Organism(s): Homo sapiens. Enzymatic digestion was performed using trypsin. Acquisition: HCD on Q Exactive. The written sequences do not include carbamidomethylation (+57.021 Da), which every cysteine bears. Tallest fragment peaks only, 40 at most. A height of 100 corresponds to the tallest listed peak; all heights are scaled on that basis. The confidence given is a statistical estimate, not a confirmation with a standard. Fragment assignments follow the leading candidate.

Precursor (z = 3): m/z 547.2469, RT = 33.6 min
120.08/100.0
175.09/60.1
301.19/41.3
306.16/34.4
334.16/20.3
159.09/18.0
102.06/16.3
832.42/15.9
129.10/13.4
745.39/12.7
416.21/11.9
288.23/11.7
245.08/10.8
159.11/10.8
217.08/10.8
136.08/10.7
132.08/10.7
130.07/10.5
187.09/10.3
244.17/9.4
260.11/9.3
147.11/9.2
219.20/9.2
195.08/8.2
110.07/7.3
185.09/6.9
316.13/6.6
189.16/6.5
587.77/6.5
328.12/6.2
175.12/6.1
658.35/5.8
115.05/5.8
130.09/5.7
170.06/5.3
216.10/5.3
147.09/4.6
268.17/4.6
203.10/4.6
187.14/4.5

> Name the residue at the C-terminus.
That is lysine (K).

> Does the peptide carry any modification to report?
Yes, record a diglycine remnant of ubiquitin on K9.

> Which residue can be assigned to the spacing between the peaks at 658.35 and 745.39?
Measured gap 87.04 versus residue mass 87.03: a match to serine (S).

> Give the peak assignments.
147.11 y1 +K | 244.17 y2 +P | 301.19 y3 +G | 416.21 y4 +D | 658.35 y5 +K[GG] | 745.39 y6 +S | 832.42 y7 +S | 334.16 b2 +FW | 129.10 y1-18 | 130.09 y1-17 | 306.16 a2 | 217.08 int. TD | 245.08 int. DE | 316.13 int. WE | 102.06 immonium E | 120.08 immonium F | 159.09 immonium W

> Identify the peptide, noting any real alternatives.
{"FWETDESSK[GG]DGPK": 0.99}

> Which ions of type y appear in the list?
y1, y2, y3, y4, y5, y6 and y7.

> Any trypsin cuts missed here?
No missed sites.

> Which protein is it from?
Pumilio homolog 1 (PUM1, Q14671), residues 152 to 164.